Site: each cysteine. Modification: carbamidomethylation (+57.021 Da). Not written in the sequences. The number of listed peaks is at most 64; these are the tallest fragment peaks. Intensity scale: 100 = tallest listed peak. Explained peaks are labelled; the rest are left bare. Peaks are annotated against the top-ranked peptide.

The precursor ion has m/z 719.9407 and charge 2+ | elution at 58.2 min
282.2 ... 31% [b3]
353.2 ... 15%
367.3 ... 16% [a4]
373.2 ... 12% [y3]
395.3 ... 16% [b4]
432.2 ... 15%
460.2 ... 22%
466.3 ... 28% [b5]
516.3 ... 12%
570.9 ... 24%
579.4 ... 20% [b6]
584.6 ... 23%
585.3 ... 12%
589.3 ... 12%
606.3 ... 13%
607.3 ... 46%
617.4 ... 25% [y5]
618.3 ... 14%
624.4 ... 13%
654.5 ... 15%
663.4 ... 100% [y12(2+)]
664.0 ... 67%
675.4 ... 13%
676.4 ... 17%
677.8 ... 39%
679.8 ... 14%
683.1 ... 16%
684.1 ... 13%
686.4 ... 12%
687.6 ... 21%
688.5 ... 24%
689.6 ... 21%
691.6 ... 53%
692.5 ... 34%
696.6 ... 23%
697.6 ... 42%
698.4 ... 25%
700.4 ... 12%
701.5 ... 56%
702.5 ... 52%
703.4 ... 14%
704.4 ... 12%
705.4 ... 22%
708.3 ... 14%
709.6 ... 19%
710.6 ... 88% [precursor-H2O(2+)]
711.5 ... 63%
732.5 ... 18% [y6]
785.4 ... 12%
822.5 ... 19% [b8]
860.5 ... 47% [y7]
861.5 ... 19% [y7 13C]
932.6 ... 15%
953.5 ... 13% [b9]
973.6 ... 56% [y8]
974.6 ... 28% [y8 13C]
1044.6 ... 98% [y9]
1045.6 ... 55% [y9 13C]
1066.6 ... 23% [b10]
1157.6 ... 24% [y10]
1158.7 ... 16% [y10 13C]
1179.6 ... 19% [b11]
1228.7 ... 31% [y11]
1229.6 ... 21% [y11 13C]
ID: IPAIALQDMLLLK
Conf.: 99%
Mods: none
Formula: C67H119N15O17S
Monoisotopic mass: 1437.8629 Da
Cleavages seen: 11 of 12

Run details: Recorded with CID fragmentation (instrument: Orbitrap Fusion ETD). Low-resolution MS/MS; allow 0.5 m/z on fragment masses. Sample: chemically synthesised peptides.